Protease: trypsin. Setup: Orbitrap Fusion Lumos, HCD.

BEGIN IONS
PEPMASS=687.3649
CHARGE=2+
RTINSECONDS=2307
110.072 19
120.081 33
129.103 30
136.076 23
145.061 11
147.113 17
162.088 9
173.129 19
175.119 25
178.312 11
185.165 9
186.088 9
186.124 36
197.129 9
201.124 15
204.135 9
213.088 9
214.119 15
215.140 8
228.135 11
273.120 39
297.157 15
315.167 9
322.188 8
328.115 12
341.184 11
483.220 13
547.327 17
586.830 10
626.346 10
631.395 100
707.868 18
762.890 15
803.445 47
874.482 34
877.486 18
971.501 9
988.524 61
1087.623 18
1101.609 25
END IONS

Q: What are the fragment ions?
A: 120.081 (imm. F), 145.061 (b2), 175.119 (y1), 186.088 (internal GQ), 197.129 (internal PV), 213.088 (internal DP), 228.135 (internal LN), 273.120 (b3), 322.188 (y2), 483.220 (b5-NH3), 631.395 (y5), 803.445 (y7), 874.482 (y8), 971.501 (y9-NH3), 988.524 (y9), 1101.609 (y10)

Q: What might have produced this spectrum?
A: SGQLNAGDPVLFR
Assignment confidence: 99%

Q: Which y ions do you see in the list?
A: y1, y2, y5, y7, y8, y9 and y10.

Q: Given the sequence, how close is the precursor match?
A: Taking 687.3622 as the calculated m/z, the error equals +3.9 ppm.

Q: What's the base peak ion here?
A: The annotation at m/z 631.395 is y5, which stands for the last 5 residues (PVLFR), charge 1+.